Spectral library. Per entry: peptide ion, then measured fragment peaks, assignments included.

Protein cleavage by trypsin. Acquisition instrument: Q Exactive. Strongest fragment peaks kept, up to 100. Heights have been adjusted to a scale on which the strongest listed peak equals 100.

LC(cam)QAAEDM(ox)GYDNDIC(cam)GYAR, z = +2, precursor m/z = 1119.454
101.070;68% immonium Q,
115.088;4%,
116.071;9%,
129.066;5%,
129.102;5%,
131.118;69%,
133.043;36% immonium C(cam),
136.076;8% immonium Y,
144.908;5%,
155.082;5%,
157.134;8%,
172.109;6% int(QA-CO),
175.120;39% y1,
177.737;4%,
178.065;10%,
182.093;5%,
200.104;20% int(QA),
201.087;5% int(AE),
201.593;5%,
229.129;6% y2-NH3,
246.128;16% a2,
246.156;23% y2,
252.097;6%,
254.114;8%,
257.096;18%,
271.140;18% int(QAA),
274.123;87% b2,
289.097;61% int(C(cam)Q),
291.147;7%,
297.119;29%,
311.173;12%,
326.745;5%,
343.109;15%,
360.134;52% int(C(cam)QA),
374.105;7%,
381.122;8% int(C(cam)GY),
402.181;48% b3,
409.221;7% y3,
428.200;5%,
431.173;9% int(C(cam)QAA),
434.047;5%,
442.556;18%,
457.598;6%,
466.243;60% y4,
473.219;24% b4,
494.113;6%,
544.251;7% b5,
626.273;86% y5,
739.361;100% y6,
854.383;14% y7,
968.428;91% y8,
1083.445;53% y9,
1227.186;8%,
1246.517;11% y10,
1303.552;52% y11,
1386.566;81%,
1501.595;48%,
1557.671;8%,
1565.621;9% y13,
1630.624;32%,
1701.671;11%,
1702.730;9%,
1772.717;10% y16-CH4SO,
1773.703;13%,
1952.064;8%,
1996.729;9%
Confidence: very high

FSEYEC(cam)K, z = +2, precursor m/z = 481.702
103.055;6%,
110.072;6%,
120.081;100% immonium F,
129.066;2%,
129.103;18% y1-H2O,
130.087;7% y1-NH3,
133.043;4% immonium C(cam),
136.076;13% immonium Y,
141.066;2%,
147.077;1%,
147.113;9% y1,
159.092;1%,
162.092;7%,
173.093;2%,
175.120;4%,
187.144;1%,
189.087;2% int(SE-CO),
189.103;1%,
199.072;3% int(SE-H2O),
201.087;1%,
203.101;7%,
207.113;11% a2,
217.082;5% int(SE),
217.100;2% b2-H2O,
235.107;1% b2,
247.109;3%,
265.119;3% int(EY-CO),
275.103;2% int(EY-H2O),
289.134;3% y2-H2O,
290.084;1%,
290.119;5% y2-NH3,
293.114;4% int(EY),
307.145;27% y2,
307.176;1%,
380.149;2% int(SEY),
418.175;8% y3-H2O,
436.187;2% y3,
599.253;4% y4,
728.301;2% y5,
737.364;1%,
761.420;1%,
815.324;4% y6
Confidence: very high

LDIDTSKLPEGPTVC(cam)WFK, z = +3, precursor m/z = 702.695
101.072;6%,
102.055;8% immonium E,
110.072;14%,
120.082;34% immonium F,
127.087;2% int(GP-CO),
129.103;100% y1-H2O,
130.065;3%,
130.086;6% y1-NH3,
133.044;7% immonium C(cam),
136.076;21%,
141.103;4%,
143.118;4%,
147.113;15% y1,
155.082;5% int(GP),
157.134;5%,
159.093;7% immonium W,
169.134;15%,
171.077;3%,
171.113;6% int(PT-CO),
173.128;4%,
175.120;7%,
181.097;3% int(PT-H2O),
183.114;28%,
183.149;13% int(LP-CO),
185.129;2%,
185.165;3%,
187.109;4%,
187.144;16%,
197.130;3%,
199.072;5% int(DT-H2O),
199.108;10% int(PT),
201.124;84% a2,
211.144;3% int(LP),
212.104;3%,
213.086;2%,
215.138;4%,
216.135;35% int(SK),
217.082;11% int(DT),
227.102;7% int(PE),
229.119;51% b2,
239.115;2%,
243.563;3%,
259.093;3%,
281.419;2%,
284.123;5% int(PEG),
292.175;3%,
294.182;16% y2,
306.160;3%,
312.157;7%,
319.122;3% int(C(cam)W-CO),
329.218;3% int(SKL),
344.145;6% int(DID),
347.119;4% int(C(cam)W),
399.187;3%,
412.254;6%,
422.238;3%,
430.264;5% int(TSKL),
442.614;5%,
446.194;3%,
480.263;7% y3,
494.184;4% int(C(cam)WF),
527.283;10%,
530.300;3%,
545.293;16%,
563.281;4%,
581.286;3%,
601.987;3%,
640.292;16% y4,
658.368;4%,
693.359;3%,
739.371;4%,
773.404;4% b7,
840.404;3% y6,
841.419;3%,
845.232;3%,
881.433;7%,
937.460;10% y7,
994.477;26% y8,
996.509;7%,
1220.589;71% y10,
1222.570;6%,
2110.991;5%
Confidence: very high

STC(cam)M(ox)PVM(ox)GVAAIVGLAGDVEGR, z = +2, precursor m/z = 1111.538
106.081;6%,
106.513;7%,
110.072;8%,
112.456;6%,
120.081;8%,
129.103;12%,
133.043;37% immonium C(cam),
136.076;11%,
137.204;6%,
138.430;6%,
147.113;9%,
153.066;12%,
158.093;8% y1-NH3,
169.135;8% int(PV-CO),
175.120;17% y1,
187.108;7%,
197.129;13% int(PV),
232.140;50% y2,
242.510;7%,
258.109;8%,
302.080;7%,
304.133;14% int(VM(ox)G),
326.172;11%,
331.107;16% b3-H2O,
344.165;32% int(M(ox)PV),
349.117;18% b3,
387.138;8%,
405.148;28%,
460.254;54% y4,
472.260;19%,
632.300;36% y6,
703.336;19% y7,
873.443;100% y9,
972.500;48% y10,
1022.145;13%,
1047.520;13%,
1048.049;17%,
1079.532;11% parent-CH4SO 2+,
1085.598;22% y11,
1086.570;17%,
1156.628;60% y12,
1227.668;91% y13,
1268.662;13%,
1383.739;58% y15,
1384.760;41%,
1466.792;39% y16-CH4SO,
1585.924;17%,
1663.900;38%
Confidence: very high

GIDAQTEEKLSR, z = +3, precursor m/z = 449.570
101.068;16%,
102.056;3% immonium E,
110.072;8%,
112.087;2% immonium R-NH3,
116.071;2%,
119.049;2%,
120.081;1%,
129.103;18%,
130.087;3%,
136.076;29%,
142.123;3%,
143.118;100% a2,
147.113;5%,
158.093;3% y1-NH3,
159.077;21% int(DA-CO),
159.113;15%,
171.113;7% b2,
173.129;3% int(LS-CO),
175.120;10% y1,
183.077;2%,
187.072;11% int(DA),
187.108;2%,
187.144;46%,
197.130;1%,
200.103;4% int(AQ),
201.124;4% int(LS),
203.103;3% int(TE-CO),
212.103;3% int(QT-H2O),
213.087;2% int(TE-H2O),
215.140;8%,
225.098;3%,
227.175;2%,
230.115;1% int(QT),
231.097;2% int(TE),
240.135;4%,
244.166;4%,
245.097;1%,
245.124;3% y2-NH3,
249.161;8%,
258.145;1% a3,
262.152;6% y2,
281.125;4%,
315.131;4% int(DAQ),
316.695;1% y5 2+,
348.189;2%,
365.219;2%,
375.236;10% y3,
398.166;1%,
407.189;5%,
416.180;1% int(DAQT),
469.244;1%,
485.249;2%,
486.266;2%,
486.761;4% y8-H2O 2+,
488.241;2%,
490.272;1%,
504.279;18%,
580.291;1% y10-NH3 2+,
602.293;2%,
632.374;22% y5,
715.346;1%,
743.403;3% y6-H2O,
761.417;18% y6,
786.497;1%,
813.339;2%,
818.435;1%,
830.361;6%,
844.448;2% y7-H2O,
853.545;3%,
862.465;34% y7,
930.444;1%,
955.488;5%,
973.495;25% y8-NH3,
981.535;2%,
990.517;3% y8,
1017.473;1%,
1026.522;5%,
1043.551;2% y9-H2O,
1061.562;8% y9,
1075.599;2%,
1176.584;8% y10,
1368.622;1%
Confidence: high
Lower-ranked matches: GIDAQTEKELSR - very low